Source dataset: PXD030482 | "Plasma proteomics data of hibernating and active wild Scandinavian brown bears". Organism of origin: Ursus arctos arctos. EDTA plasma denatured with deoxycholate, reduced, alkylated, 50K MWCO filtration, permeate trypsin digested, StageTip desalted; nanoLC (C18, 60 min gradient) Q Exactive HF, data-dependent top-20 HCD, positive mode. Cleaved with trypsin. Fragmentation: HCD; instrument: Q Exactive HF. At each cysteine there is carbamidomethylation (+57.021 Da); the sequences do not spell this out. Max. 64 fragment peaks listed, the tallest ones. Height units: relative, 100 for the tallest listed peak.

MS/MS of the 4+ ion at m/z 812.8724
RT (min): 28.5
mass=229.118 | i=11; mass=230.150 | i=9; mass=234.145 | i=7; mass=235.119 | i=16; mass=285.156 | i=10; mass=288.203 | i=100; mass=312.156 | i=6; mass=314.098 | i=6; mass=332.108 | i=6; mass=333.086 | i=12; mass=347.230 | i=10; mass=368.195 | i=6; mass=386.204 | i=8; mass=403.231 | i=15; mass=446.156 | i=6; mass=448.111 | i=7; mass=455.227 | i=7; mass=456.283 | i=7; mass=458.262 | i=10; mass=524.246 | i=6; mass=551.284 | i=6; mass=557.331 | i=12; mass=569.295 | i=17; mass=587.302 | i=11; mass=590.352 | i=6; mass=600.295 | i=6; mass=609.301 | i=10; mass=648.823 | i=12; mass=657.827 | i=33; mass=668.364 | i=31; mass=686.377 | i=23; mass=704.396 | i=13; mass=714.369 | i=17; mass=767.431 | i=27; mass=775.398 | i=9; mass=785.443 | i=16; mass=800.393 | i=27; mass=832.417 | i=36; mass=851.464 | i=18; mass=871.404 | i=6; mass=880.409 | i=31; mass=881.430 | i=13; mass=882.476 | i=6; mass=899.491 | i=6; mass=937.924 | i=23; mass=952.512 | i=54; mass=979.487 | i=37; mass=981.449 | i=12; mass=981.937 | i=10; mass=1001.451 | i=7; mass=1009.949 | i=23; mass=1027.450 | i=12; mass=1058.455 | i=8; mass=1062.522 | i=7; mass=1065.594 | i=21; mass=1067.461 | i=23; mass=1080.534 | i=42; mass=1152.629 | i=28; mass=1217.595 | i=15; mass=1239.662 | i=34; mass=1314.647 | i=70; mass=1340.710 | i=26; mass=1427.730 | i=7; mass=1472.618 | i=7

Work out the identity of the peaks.
288.203 [y2], 403.231 [y3], 775.398 [y7], 832.417 [y8], 979.487 [y9], 1080.534 [y10], 1217.595 [y11], 609.301 [y11²⁺], 1314.647 [y12], 657.827 [y12²⁺], 1427.730 [y13], 714.369 [y13²⁺], 800.393 [y15²⁺], 880.409 [y16²⁺], 937.924 [y17²⁺], 1009.949 [y19²⁺], 1067.461 [y20²⁺], 229.118 [b2], 458.262 [b4], 587.302 [b5], 686.377 [b6], 785.443 [b7], 899.491 [b8], 386.204 [y3-NH3], 1062.522 [y10-H2O], 600.295 [y11-H2O²⁺], 648.823 [y12-H2O²⁺], 871.404 [y16-H2O²⁺], 1058.455 [y20-H2O²⁺], 312.156 [b3-H2O], 569.295 [b5-H2O], 668.364 [b6-H2O], 767.431 [b7-H2O], 230.150 [internal-TK], 235.119 [internal-PH], 314.098 [internal-SED-H2O], 332.108 [internal-SED], 333.086 [internal-DCG], 446.156 [internal-NSED], 448.111 [internal-DCGD], 456.283 [internal-KEVV]

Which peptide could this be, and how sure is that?
EVTKEVVNSEDGSDCGDLPHTFGGSLDDIR
Reliability: 0.99
Also possible: -